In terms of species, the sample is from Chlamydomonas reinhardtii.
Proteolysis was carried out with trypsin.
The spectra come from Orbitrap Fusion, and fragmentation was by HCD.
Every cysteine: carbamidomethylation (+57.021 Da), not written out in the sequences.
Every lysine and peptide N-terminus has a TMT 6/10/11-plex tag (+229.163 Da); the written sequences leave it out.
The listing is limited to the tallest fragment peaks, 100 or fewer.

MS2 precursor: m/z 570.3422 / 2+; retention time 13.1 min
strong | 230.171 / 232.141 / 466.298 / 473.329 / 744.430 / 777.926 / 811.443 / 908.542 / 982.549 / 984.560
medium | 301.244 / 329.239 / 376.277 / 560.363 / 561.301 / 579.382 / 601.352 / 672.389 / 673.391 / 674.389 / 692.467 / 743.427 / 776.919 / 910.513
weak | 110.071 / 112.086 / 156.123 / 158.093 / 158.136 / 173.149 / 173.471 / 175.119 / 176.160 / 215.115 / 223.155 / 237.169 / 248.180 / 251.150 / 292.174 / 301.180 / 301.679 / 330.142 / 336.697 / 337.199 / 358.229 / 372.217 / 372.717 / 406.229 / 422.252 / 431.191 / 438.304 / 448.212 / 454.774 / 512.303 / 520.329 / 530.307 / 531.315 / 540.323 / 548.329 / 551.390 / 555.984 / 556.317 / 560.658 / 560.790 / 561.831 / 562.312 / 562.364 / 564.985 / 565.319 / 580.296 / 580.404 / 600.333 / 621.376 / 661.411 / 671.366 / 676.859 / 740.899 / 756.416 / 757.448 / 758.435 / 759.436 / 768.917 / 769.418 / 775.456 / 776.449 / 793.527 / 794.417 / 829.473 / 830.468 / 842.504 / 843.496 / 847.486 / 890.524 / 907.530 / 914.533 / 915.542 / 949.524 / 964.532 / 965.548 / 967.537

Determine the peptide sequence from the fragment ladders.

Given a precursor m/z of 570.3422 and a charge of 2+, the neutral mass equals 1138.670 Da.

y ladder from the C-terminus, baseline water + proton = 19.018:
y1 175.119: +156.101 = R
y2 232.141: +57.022 = G
y4 448.212: +216.071 = a gap that fits D + T, or E + S (order open)
y5 561.301: +113.089 = L/I
y6 674.389: +113.088 = L/I
y7 811.443: +137.054 = H
Remainder from the last y ion to MH+: 328.23 = V with the terminal +229.16

Here is the b series, read from the N-terminus and starting from a proton (1.007):
b1 329.239: +328.232 = V with the terminal +229.16
b2 466.298: +137.059 = H
b3 579.382: +113.084 = L/I
b4 692.467: +113.085 = L/I
b6 908.542: +216.075 = a gap that fits D + T, or E + S (order open)
Delta (MH+ - H2O - last b): 213.12 = a gap that fits G + R, or N + V (order open)

Reading, N- to C-terminus: VHLL(216.075 Da)GR (unresolved stretches are given as masses). L = Leu or Ile.

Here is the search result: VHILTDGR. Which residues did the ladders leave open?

216.075 = TD (calculated 216.075)
Total: 1138.666 Da calculated, 1138.670 Da from the precursor.

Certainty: 0.99
Peak labels:
Imm-H: 110.07
Imm-R-NH3: 112.09
y1-NH3+: 158.09
y1+: 175.12
y2-NH3+: 215.12
cleaved tag: 230.17
y2+: 232.14
a1+: 301.24
b1+: 329.24
y3-NH3+: 330.14
y7++: 406.23
y4-NH3+: 431.19
a2+: 438.30
y4+: 448.21
b6++: 454.77
b2+: 466.30
a3+: 551.39
y5+: 561.30
parent-NH3++: 561.83
b3+: 579.38
y6+: 674.39
b4+: 692.47
y7-NH3+: 794.42
y7+: 811.44
b6-H2O+: 890.52
b6+: 908.54